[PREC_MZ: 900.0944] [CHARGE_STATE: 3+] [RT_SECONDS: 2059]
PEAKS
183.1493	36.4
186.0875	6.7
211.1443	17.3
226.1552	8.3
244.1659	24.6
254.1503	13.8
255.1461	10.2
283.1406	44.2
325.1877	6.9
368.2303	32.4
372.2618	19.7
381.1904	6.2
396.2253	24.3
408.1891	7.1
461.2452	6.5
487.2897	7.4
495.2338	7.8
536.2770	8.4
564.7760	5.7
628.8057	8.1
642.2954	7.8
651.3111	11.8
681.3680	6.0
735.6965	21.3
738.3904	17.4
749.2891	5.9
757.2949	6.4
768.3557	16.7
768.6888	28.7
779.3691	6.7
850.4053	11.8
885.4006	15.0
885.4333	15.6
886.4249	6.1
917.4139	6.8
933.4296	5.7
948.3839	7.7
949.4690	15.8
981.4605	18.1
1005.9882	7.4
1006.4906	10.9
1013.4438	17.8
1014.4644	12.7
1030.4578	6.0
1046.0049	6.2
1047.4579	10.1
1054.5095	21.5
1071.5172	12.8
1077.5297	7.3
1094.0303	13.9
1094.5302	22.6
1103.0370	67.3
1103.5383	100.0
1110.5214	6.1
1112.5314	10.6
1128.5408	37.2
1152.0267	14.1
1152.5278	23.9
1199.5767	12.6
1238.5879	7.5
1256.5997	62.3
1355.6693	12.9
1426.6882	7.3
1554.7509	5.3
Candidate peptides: {"GGAPLPPS[Phospho]GSKDQAVGAGGEFGGHDKPK": "60%", "GGAPLPPSGS[Phospho]KDQAVGAGGEFGGHDKPK": "40%"}
The site of the modification is ambiguous.
From protein: Vesicular inhibitory amino acid transporter (Slc32a1, O35633)
Protein positions: 88-115
Protein's organism: Mus musculus
Measured neutral mass: 2697.261 Da
Explained peaks under the best match:
183.15: int PL-CO
186.09: b3
211.14: int PL
226.16: y2-H2O
244.17: y2
255.15: a4
283.14: b4
368.23: a5
372.26: y3
381.19: int HDK
396.23: b5
487.29: y4
564.78: y11(2+)
628.81: y13(2+)
681.37: y6
738.39: y7
1005.99: y21-H3PO4(2+)
1006.49: y21-H3PO4(2+)+i
1071.52: y10
1103.04: y23-H3PO4(2+)
1103.54: y23-H3PO4(2+)+i
1110.52: y11-H2O
1128.54: y11
1152.03: y23(2+)
1152.53: y23(2+)+i
1199.58: y12
1238.59: y13-H2O
1256.60: y13
1355.67: y14
1554.75: y16

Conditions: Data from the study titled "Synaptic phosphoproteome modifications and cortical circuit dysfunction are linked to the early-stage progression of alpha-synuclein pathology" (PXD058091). The sample material stems from Mus musculus. The sample: strain: C57; material: sensorimotor cortex homogenate; treatment: monomeric alpha-synuclein (control); time: 3 months post-injection; extract: phosphopeptide enrichment (PolyMAC). The peptides result from digestion with trypsin. Mass spectrometer Orbitrap Fusion Lumos, fragmentation HCD.